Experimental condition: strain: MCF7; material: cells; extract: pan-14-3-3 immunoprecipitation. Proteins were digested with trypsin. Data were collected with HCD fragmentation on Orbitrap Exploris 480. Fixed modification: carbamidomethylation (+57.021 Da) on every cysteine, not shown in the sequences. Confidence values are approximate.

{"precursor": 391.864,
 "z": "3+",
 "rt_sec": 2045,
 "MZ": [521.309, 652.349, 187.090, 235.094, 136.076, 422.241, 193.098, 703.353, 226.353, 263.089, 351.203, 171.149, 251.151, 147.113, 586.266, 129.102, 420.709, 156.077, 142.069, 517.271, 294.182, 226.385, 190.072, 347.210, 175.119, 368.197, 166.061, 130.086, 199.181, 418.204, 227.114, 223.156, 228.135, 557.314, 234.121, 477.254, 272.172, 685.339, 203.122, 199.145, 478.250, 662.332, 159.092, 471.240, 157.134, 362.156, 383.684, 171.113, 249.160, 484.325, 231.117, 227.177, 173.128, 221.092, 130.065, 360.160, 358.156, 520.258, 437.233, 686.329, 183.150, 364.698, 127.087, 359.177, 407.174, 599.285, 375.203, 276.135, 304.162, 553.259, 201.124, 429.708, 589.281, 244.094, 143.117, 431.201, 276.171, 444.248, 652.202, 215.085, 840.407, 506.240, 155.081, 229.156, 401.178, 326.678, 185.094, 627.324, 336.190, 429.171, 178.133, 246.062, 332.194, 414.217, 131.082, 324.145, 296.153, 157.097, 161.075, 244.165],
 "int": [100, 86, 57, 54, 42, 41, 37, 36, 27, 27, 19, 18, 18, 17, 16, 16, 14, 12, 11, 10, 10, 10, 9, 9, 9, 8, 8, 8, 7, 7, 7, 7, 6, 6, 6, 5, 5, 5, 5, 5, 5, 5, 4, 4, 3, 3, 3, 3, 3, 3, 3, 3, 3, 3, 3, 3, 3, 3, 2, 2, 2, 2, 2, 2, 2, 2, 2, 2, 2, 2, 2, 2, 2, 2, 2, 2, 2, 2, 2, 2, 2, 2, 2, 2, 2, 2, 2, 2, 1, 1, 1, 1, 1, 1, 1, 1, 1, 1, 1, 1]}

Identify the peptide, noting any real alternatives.
- GYLHWVNER [confident, 99%]

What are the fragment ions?
Y immonium (136.076) | a2 (193.098) | y5 (703.353) | y6(2+) (420.709) | y4 (517.271) | y1 (175.119) | y3 (418.204) | b4-18(2+) (227.114) | y7(2+) (477.254) | y5-18 (685.339) | W immonium (159.092) | b4 (471.240) | b2 (221.092) | internal LHW (437.233) | y5-17 (686.329) | y2 (304.162) | y6 (840.407) | y3-17 (401.178) | internal YLH (414.217)
Apparently also in the isolation window: MMVAGFK, 2+, precursor 392.20. Ions: y1 (147.113) | b2 (263.089) | y2 (294.182) | y3 (351.203) | b3 (362.156) | y4 (422.241) | y5 (521.309) | y6 (652.349)